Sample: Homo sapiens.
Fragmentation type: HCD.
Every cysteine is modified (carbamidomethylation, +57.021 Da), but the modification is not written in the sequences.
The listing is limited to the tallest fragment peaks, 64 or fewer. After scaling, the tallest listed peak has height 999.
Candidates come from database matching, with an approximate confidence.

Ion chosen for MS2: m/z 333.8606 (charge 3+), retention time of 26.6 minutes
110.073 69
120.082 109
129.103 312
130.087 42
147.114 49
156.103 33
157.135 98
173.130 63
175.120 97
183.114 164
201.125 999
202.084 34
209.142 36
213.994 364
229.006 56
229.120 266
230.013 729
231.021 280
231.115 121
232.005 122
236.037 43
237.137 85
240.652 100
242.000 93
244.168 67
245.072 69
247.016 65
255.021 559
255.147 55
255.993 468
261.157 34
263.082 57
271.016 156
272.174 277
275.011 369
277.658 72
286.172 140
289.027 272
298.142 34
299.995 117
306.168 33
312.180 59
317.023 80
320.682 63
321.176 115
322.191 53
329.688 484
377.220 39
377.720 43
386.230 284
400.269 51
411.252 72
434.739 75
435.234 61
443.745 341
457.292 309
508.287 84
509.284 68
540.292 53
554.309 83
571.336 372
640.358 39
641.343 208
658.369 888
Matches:
- LDLSNGKPR (0.99)
Monoisotopic mass: 998.5509 Da
Bonds covered: 8 of 8
Labelled peaks:
110.073 69 ?
120.082 109 ?
129.103 312 ?
130.087 42 ?
147.114 49 ?
156.103 33 ?
157.135 98 ?
173.130 63 ?
175.120 97 y(1)
183.114 164 ?
201.125 999 a(2)
202.084 34 int SN
209.142 36 ?
213.994 364 ?
229.006 56 ?
229.120 266 b(2)
230.013 729 ?
231.021 280 ?
231.115 121 ?
232.005 122 ?
236.037 43 ?
237.137 85 ?
240.652 100 ?
242.000 93 ?
244.168 67 ?
245.072 69 ?
247.016 65 ?
255.021 559 ?
255.147 55 y(2)-17
255.993 468 ?
261.157 34 ?
263.082 57 ?
271.016 156 ?
272.174 277 y(2)
275.011 369 ?
277.658 72 y(5)-17^2+
286.172 140 y(5)^2+
289.027 272 ?
298.142 34 ?
299.995 117 ?
306.168 33 ?
312.180 59 ?
317.023 80 ?
320.682 63 y(6)-18^2+
321.176 115 y(6)-17^2+
322.191 53 ?
329.688 484 y(6)^2+
377.220 39 ?
377.720 43 y(7)-17^2+
386.230 284 y(7)^2+
400.269 51 y(3)
411.252 72 ?
434.739 75 y(8)-18^2+
435.234 61 y(8)-17^2+
443.745 341 y(8)^2+
457.292 309 y(4)
508.287 84 ?
509.284 68 ?
540.292 53 ?
554.309 83 y(5)-17
571.336 372 y(5)
640.358 39 y(6)-18
641.343 208 y(6)-17
658.369 888 y(6)